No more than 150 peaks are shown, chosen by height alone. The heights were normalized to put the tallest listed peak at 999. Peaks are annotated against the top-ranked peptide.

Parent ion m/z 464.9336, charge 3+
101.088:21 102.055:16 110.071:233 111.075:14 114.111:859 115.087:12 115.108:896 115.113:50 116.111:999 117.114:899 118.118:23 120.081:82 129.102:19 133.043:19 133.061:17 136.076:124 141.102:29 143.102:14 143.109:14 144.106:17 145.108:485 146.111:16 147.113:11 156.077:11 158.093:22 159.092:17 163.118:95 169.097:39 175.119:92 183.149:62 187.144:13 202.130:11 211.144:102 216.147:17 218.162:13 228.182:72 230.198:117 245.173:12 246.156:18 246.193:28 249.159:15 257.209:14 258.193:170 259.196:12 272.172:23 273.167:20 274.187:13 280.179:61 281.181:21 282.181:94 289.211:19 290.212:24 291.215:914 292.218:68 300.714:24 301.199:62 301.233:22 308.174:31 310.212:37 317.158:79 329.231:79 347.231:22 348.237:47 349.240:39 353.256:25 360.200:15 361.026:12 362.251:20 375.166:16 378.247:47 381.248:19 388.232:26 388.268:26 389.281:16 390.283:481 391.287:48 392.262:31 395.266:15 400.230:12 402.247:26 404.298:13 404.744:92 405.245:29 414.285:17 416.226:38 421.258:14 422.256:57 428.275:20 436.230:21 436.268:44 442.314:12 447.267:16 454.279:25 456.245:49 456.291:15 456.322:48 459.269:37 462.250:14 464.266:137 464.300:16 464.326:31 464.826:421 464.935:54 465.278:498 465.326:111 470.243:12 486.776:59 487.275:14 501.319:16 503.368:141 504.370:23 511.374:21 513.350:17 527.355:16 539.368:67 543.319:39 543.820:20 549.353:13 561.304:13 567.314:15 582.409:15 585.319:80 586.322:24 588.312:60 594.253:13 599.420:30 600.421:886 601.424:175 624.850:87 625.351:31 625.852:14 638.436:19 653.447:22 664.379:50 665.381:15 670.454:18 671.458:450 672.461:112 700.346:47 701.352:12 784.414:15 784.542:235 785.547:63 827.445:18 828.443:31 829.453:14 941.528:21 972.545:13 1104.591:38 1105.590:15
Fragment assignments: 114.111 -> reporter, 115.108 -> reporter, 115.113 -> reporter, 116.111 -> reporter, 117.114 -> reporter, 118.118 -> reporter iso1, 136.076 -> Y immonium, 145.108 -> cleaved tag, 146.111 -> cleaved tag iso1, 274.187 -> y1-17, 280.179 -> a1, 281.181 -> a1 iso1, 291.215 -> y1, 292.218 -> y1 iso1, 308.174 -> b1, 347.231 -> b3(2+), 404.744 -> b4(2+), 405.245 -> b4(2+) iso1, 421.258 -> b2, 422.256 -> y2, 464.935 -> precursor(3+), 486.776 -> y5(2+), 487.275 -> y5(2+) iso1, 501.319 -> internal IK[+144.1021]D, 543.319 -> y6(2+), 543.820 -> y6(2+) iso1, 585.319 -> y3, 586.322 -> y3 iso1, 664.379 -> internal IK[+144.1021]DY, 665.381 -> internal IK[+144.1021]DY iso1, 700.346 -> y4, 701.352 -> y4 iso1, 972.545 -> y5
Suggested sequence: [+144.1021]-YIK[+144.1021]DYMK[+144.1021], very high
Modifications: an iTRAQ 4-plex tag on the N-terminus, an iTRAQ 4-plex tag on K3 and an iTRAQ 4-plex tag on K7
Elemental formula: C57[13C]9H105N12[15N]3O15S
Calculated mass: 1391.7848 Da
Matched intensity: 46%
Bond coverage: 6 of 6
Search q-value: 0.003
Protein's organism: Mus musculus
Observed mass: 1391.779 Da

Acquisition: Sample origin: Mus musculus. The proteins underwent trypsin digestion. Source instrument: Q Exactive.